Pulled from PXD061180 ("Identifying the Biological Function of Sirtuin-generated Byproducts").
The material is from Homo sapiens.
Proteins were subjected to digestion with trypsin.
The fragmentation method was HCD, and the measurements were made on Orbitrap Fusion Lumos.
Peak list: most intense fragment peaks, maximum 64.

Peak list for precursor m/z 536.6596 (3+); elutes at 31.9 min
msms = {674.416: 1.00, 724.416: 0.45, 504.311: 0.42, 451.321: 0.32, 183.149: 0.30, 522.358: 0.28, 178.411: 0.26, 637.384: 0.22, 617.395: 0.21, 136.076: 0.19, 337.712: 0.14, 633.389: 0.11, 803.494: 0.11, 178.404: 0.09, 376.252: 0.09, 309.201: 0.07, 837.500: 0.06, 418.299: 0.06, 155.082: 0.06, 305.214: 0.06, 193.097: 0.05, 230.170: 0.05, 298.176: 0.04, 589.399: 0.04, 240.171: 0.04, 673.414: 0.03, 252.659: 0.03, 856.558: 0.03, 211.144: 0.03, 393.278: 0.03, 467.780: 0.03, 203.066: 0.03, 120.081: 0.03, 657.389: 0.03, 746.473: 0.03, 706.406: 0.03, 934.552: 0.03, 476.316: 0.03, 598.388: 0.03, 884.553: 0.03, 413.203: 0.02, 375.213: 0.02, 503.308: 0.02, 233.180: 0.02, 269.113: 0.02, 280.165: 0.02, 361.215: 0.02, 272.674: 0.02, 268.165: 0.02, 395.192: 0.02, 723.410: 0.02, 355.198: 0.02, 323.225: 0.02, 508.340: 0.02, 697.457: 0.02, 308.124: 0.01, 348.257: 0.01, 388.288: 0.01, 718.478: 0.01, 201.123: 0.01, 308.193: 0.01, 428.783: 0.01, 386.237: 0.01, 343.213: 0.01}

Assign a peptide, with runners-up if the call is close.
1) (tmtpro)-AQLGPISDAK(tmtpro) | very strong, 99%

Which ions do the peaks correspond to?
b_4+: 674.42
y_4+: 724.42
b_2+: 504.31
y_1+: 451.32
PI-CO internal: 183.15
y_2+: 522.36
y_3+: 637.38
b_3+: 617.40
b_1+: 376.25
y_5+: 837.50
GP internal: 155.08
cleaved tag: 305.21
PIS internal: 298.18
a_3+: 589.40
a_6+: 856.56
PI internal: 211.14
y_6++: 467.78
SD internal: 203.07
b_4-NH3+: 657.39
y_4-H2O+: 706.41
y_6+: 934.55
a_2+: 476.32
b_6+: 884.55
PISD internal: 413.20
PIS-H2O internal: 280.17
LGP internal: 268.17
GPIS internal: 355.20
a_1+: 348.26
IS internal: 201.12

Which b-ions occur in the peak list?
b1, b2, b3, b4 and b6.

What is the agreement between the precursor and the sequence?
Theory gives m/z 536.6586; the error is then +1.9 ppm.

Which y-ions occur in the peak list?
y1, y2, y3, y4, y5 and y6.